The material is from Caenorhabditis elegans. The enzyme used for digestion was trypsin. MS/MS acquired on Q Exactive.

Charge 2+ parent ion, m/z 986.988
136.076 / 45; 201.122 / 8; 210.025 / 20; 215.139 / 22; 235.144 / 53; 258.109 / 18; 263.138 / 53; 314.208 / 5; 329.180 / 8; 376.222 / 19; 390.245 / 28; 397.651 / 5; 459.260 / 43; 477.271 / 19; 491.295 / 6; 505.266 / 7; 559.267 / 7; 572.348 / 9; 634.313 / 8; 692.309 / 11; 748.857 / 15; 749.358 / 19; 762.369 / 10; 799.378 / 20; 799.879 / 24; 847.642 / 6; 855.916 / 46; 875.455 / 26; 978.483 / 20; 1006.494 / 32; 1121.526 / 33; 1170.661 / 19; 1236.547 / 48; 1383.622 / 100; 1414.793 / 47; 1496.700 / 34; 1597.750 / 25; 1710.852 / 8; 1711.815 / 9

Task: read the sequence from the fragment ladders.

The precursor appears at m/z 986.988 with charge 2+; its neutral mass is 1971.961 Da.

From the C-terminus, the y series, with water plus one proton (19.018) as its origin:
y(n) 390.245: +371.227 = a stretch that the mass alone does not identify
y(n) 505.266: +115.021 = D
y(n) 634.313: +129.047 = E
y(n) 762.369: +128.056 = Q
y(n) 875.455: +113.086 = L/I
y(n) 1006.494: +131.039 = M
y(n) 1121.526: +115.032 = D
y(n) 1236.547: +115.021 = D
y(n) 1383.622: +147.075 = F
y(n) 1496.700: +113.078 = L/I
y(n) 1597.750: +101.050 = T
y(n) 1710.852: +113.102 = L/I
Last y ion to MH+: 262.12 = maybe V + Y; order not shown

Reading the b ions from the N-terminus, with a proton (1.007) as the start:
b2 263.138: +262.131 = maybe V + Y; order not shown
b3 376.222: +113.084 = L/I
b4 477.271: +101.049 = T
b(n) 1711.815: +1234.544 = a stretch that the mass alone does not identify
Remainder from the last b ion to MH+ minus water: 243.14 = maybe R + S; order not shown

The complement of y 390.245 lies 128.08 from b 1711.815: K

These singly charged ions give only part of the sequence: [262.131 Da]LTLFDDMLQEDK[243.14 Da]. I and L are not distinguished.

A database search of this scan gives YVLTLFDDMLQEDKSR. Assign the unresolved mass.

Gap 262.131 -> YV (262.132)
Gap 243.14 -> SR (243.133)
Peptide mass: 1971.961 Da (calculated).

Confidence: 0.99
Peaks accounted for:
- 1383.622: y11
- 235.144: a2
- 263.138: b2
- 1236.547: y10
- 855.916: y14++
- 136.076: imm. Y
- 459.260: b4-H2O
- 1496.700: y12
- 1121.526: y9
- 1006.494: y8
- 390.245: y3
- 875.455: y7
- 1597.750: y13
- 799.879: y13++ iso1
- 215.139: LT internal
- 978.483: p-NH3++
- 799.378: y13++
- 749.358: y12++ iso1
- 376.222: b3
- 477.271: b4
- 258.109: QE internal
- 748.857: y12++
- 692.309: y11++
- 762.369: y6
- 572.348: b5-H2O
- 1711.815: b14
- 1710.852: y14
- 634.313: y5
- 505.266: y4
- 314.208: VLT internal